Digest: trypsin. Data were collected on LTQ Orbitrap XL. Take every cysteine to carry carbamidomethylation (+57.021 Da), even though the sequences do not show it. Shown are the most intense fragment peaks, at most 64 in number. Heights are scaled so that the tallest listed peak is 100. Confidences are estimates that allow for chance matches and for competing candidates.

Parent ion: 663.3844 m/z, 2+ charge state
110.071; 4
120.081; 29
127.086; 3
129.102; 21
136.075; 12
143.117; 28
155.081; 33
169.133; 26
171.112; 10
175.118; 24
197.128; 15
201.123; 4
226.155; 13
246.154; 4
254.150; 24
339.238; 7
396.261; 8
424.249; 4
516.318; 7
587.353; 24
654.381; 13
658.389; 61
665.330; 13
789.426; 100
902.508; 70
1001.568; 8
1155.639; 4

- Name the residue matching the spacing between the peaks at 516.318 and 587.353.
  The peaks are 71.035 apart, matching alanine (A) with residue mass 71.037.

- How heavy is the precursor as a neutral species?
  M = (m/z − 1.00728) × 2 = 1324.754 Da.

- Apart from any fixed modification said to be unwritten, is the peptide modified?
  None to report.

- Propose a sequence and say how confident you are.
  - GLGPVLMAALVER | 99%

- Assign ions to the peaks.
  175.118: y1
516.318: y4
587.353: y5
658.389: y6
789.426: y7
902.508: y8
1001.568: y9
1155.639: y11
171.112: b2
424.249: b5
143.117: a2
396.261: a5
654.381: parent-H2O²⁺
127.086: GP-CO internal
155.081: GP internal
169.133: PV-CO internal
197.128: PV internal
254.150: GPV internal

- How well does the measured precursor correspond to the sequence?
  Compared with the calculated m/z (663.3841), the error amounts to +0.4 ppm.

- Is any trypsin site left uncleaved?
  There are none.

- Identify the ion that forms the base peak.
  m/z 789.426 is identified as y7, representing the last 7 residues (MAALVER), charge 1+.

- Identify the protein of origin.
  L-methionine sulfoximine/L-methionine sulfone acetyltransferase (mnaT, Q88DH9), residues 97 to 109.